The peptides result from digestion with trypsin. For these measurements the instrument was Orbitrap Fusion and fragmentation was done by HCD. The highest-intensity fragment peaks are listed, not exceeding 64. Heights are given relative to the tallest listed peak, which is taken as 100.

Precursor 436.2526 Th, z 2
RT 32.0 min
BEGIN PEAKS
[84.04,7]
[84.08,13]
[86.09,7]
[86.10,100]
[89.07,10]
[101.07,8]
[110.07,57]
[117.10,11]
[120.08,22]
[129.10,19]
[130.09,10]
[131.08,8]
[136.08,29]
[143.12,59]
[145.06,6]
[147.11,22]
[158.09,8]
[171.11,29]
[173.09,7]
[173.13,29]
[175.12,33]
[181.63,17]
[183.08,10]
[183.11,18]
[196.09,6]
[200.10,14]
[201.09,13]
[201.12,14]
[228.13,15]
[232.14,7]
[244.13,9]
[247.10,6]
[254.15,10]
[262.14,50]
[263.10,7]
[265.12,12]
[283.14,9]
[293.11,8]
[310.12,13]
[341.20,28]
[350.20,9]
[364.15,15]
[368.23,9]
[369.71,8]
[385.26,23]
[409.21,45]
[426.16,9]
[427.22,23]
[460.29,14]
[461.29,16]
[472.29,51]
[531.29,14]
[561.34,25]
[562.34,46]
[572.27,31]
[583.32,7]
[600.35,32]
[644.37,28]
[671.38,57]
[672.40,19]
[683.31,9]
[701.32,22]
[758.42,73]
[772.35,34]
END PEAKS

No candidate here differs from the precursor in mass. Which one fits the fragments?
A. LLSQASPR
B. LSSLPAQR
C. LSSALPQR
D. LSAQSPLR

The answer is LSAQSPLR, option D.

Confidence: confident
Ions assigned:
84.04	Q-17 immonium
86.10	L/I immonium
101.07	Q immonium
158.09	y1-17
173.13	a2
175.12	y1
183.11	b2-18
201.12	b2
228.13	y4-17^2+
254.15	b3-18
368.23	y3-17
385.26	y3
472.29	y4
583.32	y5-17
600.35	y5
671.38	y6
758.42	y7
Likely co-fragmented peptide: VAEYFDK, 2+, precursor 436.21. Ions: y1 147.11, b2 171.11, y2 262.14, y3 409.21, y4 572.27, y5 701.32, y6 772.35